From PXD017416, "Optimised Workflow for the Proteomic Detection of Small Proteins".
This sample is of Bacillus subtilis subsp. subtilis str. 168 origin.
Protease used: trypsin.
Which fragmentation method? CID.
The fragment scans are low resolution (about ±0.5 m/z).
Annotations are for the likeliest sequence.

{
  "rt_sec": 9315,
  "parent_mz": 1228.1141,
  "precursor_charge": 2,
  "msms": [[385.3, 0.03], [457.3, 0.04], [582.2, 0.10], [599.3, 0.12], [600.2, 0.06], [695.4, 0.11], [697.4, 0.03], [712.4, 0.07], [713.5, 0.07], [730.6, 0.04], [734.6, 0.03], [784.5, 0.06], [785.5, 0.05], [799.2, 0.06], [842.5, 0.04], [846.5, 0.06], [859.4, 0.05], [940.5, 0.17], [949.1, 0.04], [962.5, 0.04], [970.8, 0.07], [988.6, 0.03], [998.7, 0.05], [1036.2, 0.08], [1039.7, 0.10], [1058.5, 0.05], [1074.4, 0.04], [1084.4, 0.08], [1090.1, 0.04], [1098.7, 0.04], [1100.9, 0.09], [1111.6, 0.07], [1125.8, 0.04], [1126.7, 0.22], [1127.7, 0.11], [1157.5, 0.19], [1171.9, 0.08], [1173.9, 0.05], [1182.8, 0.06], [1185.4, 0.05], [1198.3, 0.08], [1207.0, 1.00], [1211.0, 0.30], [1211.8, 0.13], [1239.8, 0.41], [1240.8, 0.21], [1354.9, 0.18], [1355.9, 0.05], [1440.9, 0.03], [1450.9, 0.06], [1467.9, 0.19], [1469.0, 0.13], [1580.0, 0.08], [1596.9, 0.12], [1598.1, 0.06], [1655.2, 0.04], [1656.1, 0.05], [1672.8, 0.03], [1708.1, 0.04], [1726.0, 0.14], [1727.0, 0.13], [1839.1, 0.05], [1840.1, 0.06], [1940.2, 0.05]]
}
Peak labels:
b(3)	385.3
b(5)-18	599.3
b(5)-18 iso1	600.2
y(5)	697.4
b(6)-18	712.4
b(6)	730.6
y(12)^2	734.6
y(6)	784.5
y(13)^2	799.2
b(7)-17	842.5
b(7)	859.4
y(7)	940.5
b(8)	988.6
y(17)^2	1036.2
y(8)	1039.7
b(18)^2	1098.7
y(18)^2	1100.9
y(9)	1126.7
y(9) iso1	1127.7
y(19)^2	1157.5
y(10)	1239.8
y(10) iso1	1240.8
y(11)	1354.9
y(11) iso1	1355.9
y(12)-17	1450.9
y(12)	1467.9
y(12) iso1	1469.0
y(13)-17	1580.0
y(13)	1596.9
y(14)	1726.0
y(14) iso1	1727.0
y(15)	1839.1
y(15) iso1	1840.1
y(16)	1940.2
Possible peptides: {"[Carbamyl]-VLEMTIEELDLSVRSYNC[Carbamidomethyl]LK": "fair"}